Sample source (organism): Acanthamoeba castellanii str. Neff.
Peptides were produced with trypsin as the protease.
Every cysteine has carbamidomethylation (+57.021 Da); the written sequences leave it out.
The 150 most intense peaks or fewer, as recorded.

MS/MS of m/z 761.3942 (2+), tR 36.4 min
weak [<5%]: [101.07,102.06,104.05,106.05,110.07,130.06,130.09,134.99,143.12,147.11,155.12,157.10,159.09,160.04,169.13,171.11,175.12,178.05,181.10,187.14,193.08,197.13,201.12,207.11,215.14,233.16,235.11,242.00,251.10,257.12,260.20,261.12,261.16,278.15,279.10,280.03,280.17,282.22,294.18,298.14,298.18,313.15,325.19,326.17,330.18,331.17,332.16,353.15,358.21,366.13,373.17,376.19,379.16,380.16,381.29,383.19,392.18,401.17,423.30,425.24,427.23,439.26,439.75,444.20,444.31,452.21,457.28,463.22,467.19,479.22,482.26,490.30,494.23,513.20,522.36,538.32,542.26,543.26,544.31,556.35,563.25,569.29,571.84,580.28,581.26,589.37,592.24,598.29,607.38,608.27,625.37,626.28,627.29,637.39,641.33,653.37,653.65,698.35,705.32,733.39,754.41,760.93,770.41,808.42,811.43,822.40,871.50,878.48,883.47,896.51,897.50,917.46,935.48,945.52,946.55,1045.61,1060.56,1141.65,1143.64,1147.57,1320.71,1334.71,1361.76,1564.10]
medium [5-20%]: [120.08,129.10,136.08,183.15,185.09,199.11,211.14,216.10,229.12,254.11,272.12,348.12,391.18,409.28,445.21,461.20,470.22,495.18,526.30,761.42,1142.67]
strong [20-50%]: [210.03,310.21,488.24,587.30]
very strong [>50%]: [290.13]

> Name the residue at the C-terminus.
Serine (S).

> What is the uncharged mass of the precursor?
The calculation (m/z − 1.00728) × 2 returns 1520.774 Da.

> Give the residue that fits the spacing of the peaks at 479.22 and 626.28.
Gap 147.06: phenylalanine (F), residue mass 147.07.

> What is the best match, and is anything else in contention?
* IDYSFPIVVPTPSS (confidence 99%)

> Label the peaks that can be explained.
y1+ 106.05, y2+ 193.08, y3+ 290.13, y4+ 391.18, y5+ 488.24, y6+ 587.30, y9+ 896.51, b2+ 229.12, b4+ 479.22, b5+ 626.28, y3-H2O+ 272.12, y4-H2O+ 373.17, y5-H2O+ 470.22, y6-H2O+ 569.29, b4-H2O+ 461.20, b5-H2O+ 608.27, b6-H2O+ 705.32, a2+ 201.12, a5+ 598.29, internal PS-CO 157.10, internal VP-CO 169.13, internal PT-CO 171.11, internal PT-H2O 181.10, internal PI-CO 183.15, internal PS 185.09, internal VP 197.13, internal PT 199.11, internal SF-CO 207.11, internal PI 211.14, internal SF 235.11, internal YS 251.10, internal DY 279.10, internal VPT-H2O 280.17, internal VPT 298.18, internal PIV 310.21, internal SFP 332.16, internal DYS-H2O 348.12, internal FPI 358.21, internal DYS 366.13, internal PTPS 383.19, internal PIVV 409.28, internal FPIV 457.28, internal DYSF 513.20, internal PIVVPT 607.38, imm F 120.08, imm Y 136.08, y4+ 13C 392.18, b5+ 13C 627.29

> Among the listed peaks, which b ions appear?
b2, b4 and b5.

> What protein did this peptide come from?
Uncharacterized protein (ACA1_255540, L8HCG5), residues 177 to 190.

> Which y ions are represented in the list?
y1, y2, y3, y4, y5, y6 and y9.